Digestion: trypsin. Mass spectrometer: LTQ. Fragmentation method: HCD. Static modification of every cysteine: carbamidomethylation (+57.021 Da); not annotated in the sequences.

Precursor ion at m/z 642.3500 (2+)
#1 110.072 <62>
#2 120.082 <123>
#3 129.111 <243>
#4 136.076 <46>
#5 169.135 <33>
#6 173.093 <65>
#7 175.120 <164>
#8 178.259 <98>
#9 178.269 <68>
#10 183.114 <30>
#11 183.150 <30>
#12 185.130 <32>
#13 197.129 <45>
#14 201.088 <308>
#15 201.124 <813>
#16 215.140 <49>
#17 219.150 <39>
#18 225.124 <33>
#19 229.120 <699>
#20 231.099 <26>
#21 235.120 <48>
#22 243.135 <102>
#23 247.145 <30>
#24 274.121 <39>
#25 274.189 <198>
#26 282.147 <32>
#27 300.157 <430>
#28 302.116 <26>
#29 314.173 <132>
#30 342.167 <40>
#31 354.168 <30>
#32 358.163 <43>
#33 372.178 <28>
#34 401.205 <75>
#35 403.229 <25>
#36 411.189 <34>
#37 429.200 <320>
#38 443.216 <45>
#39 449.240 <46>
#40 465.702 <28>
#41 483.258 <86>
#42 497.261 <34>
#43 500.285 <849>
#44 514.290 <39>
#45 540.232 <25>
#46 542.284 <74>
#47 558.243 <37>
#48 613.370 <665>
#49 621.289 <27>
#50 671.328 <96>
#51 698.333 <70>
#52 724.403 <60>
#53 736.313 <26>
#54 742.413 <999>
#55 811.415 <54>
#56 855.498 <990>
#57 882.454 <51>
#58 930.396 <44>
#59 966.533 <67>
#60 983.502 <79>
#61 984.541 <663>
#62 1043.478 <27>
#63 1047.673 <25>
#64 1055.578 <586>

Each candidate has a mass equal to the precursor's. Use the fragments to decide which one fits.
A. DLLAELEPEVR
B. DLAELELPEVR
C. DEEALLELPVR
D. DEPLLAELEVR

Answer: B, DLAELELPEVR.

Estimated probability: 99%
Ion assignments: 742.413 y6, 855.498 y7, 500.285 y4, 201.124 a2, 229.120 b2, 613.370 y5, 984.541 y8, 1055.578 y9, 300.157 b3, 429.200 b4, 201.088 int. AE, 274.189 y2, 175.120 y1, 314.173 int. LAE, 243.135 int. EL, 671.328 b6, 483.258 y4-17, 401.205 a4, 542.284 b5, 966.533 y8-18, 173.093 int. AE-28, 724.403 y6-18, 215.140 int. EL-28, 443.216 int. AELE, 514.290 a5, 411.189 b4-18, 225.124 int. EL-18, 185.130 int. LA, 282.147 b3-18, 354.168 int. ELE-18, 372.178 int. ELE, 403.229 y3